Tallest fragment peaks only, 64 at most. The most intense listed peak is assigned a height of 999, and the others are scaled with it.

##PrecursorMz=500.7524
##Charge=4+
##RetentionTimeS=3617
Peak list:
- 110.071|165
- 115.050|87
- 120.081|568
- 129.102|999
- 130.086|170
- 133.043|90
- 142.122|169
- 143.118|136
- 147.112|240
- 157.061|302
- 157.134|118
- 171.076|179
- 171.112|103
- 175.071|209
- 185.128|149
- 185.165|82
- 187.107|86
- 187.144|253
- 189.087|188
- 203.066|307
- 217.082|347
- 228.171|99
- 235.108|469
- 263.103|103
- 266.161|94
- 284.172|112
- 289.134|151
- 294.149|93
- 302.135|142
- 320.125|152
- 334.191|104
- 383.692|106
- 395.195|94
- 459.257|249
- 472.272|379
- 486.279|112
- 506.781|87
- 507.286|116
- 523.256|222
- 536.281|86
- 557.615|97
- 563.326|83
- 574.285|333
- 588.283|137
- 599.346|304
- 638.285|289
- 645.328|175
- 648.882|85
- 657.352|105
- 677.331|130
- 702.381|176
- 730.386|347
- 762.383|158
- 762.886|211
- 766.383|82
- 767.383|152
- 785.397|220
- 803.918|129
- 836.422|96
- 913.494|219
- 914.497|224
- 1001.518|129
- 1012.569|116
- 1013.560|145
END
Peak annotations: 147.11: y1 +K | 294.15: y2 +M[Oxidation] | 395.20: y3 +T | 523.26: y5 +GA | 638.29: y6 +D | 766.38: y7 +K | 383.69: y7(2+) | 677.33: y12(2+) | 762.38: y14(2+) +GL | 557.62: y15(3+) +F | 129.10: y1-H2O | 130.09: y1-NH3 | 459.26: y5-CH4SO | 574.29: y6-CH4SO | 702.38: y7-CH4SO | 645.33: y12-CH4SO(2+) | 730.39: y14-CH4SO(2+) | 187.14: a2 | 320.13: int DFG | 120.08: F immonium | 133.04: C(cam) immonium | 762.89: y14(2+) isotope
Match: ITDFGLC[Carbamidomethyl]KEGIKDGATM[Oxidation]K (prob. 99%)
Modified residues: carbamidomethylation on C7 and oxidation on M17; Theoretical neutral mass: 1998.9754 Da; Error: +2.5 ppm; Bonds covered: 9 of 17; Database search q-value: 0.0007; Protein: RAC-alpha serine/threonine-protein kinase (AKT1, P31749); Position in protein: 290-307; Protein's organism: Homo sapiens; Order not fixed by the main ion series: I1-D3, G5-L6, C7-I11, G14-A15

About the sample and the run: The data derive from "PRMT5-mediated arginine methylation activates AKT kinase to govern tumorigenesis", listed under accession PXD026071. Sample from Homo sapiens. The sample: strain: HEK293T; material: cells; genotype: HA-AKT1 overexpression; time: 48 h post transfection; extract: HA immunoprecipitation, AKT1 gel band. Enzymatic digestion was performed using trypsin. Spectra from Orbitrap Fusion Lumos, fragmentation method HCD.